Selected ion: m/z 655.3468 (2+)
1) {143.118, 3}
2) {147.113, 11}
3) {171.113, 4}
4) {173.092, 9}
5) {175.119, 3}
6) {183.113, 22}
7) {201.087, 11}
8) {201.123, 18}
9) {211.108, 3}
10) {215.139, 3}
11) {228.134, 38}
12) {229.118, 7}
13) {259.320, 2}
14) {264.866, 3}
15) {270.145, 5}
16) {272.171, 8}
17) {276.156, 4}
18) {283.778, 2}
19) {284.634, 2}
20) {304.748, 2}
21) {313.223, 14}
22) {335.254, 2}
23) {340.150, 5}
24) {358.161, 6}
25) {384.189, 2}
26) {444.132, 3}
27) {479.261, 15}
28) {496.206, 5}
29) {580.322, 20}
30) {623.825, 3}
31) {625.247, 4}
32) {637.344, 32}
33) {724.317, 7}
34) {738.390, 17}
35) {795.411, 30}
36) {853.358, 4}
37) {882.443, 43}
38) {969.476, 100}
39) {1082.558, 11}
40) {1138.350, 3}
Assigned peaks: 969.476 [y10], 882.443 [y9], 228.134 [b3], 637.344 [y6], 795.411 [y8], 183.113 [internal LS-18], 580.322 [y5], 201.123 [internal LS], 738.390 [y7], 1082.558 [y11], 272.171 [y2], 175.119 [y1]
Peptide: AGVLSSGTGPPNPR (confidence 99%)
Calculated monoisotopic mass: 1308.6786 Da
Share of listed intensity explained: 70%
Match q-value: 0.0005
Protein: Decreased expression in renal and prostate cancer protein (Derpc, P0CG14)
Position in protein: 179-192
Precursor neutral mass: 1308.679 Da
Residues the ladder does not order: A1-V3, P10-N12

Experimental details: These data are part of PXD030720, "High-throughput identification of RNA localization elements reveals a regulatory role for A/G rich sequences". Species of origin: Mus musculus. Experimental condition: material: RNA pull-down eluate from differentiated neuronal cell lysate; extract: desthiobiotinylated RNA affinity purification. Digestion enzyme: trypsin. Measurements were performed with Q Exactive HF as the instrument. The software merged each recognised isotope cluster into one peak at charge 1.